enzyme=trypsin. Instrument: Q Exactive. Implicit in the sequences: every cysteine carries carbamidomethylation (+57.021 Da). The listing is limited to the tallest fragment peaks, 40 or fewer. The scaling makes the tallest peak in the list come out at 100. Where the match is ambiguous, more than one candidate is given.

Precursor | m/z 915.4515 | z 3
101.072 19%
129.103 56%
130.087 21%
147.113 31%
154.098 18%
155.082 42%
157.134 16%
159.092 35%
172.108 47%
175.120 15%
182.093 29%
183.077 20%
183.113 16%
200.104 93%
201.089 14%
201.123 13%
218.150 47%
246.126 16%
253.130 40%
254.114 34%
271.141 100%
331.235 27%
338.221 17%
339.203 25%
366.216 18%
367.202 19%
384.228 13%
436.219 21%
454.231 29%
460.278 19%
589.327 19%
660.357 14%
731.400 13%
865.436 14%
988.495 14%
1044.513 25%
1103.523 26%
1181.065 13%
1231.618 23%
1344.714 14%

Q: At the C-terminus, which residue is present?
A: That is lysine (K).

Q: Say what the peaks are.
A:
101.072,a(1)
129.103,y(1)-H2O
130.087,y(1)-NH3
147.113,y(1)
159.092,immonium W
172.108,a(2)
182.093,b(2)-H2O
183.077,b(2)-NH3
200.104,b(2)
201.089,int(AE)
201.123,y(2)-NH3
218.150,y(2)
253.130,b(3)-H2O
254.114,b(3)-NH3
271.141,b(3)
331.235,y(3)
366.216,b(4)-H2O
367.202,b(4)-NH3
384.228,b(4)
454.231,b(5)-NH3
460.278,y(4)
589.327,y(5)
660.357,y(6)
731.400,y(7)
865.436,y(16)^2
988.495,y(9)
1044.513,y(20)^2
1103.523,y(10)
1181.065,y(22)^2
1231.618,y(11)
1344.714,y(12)

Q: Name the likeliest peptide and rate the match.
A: QAALSWGATEGQAELKDEQAAEEIAK (confidence 99%)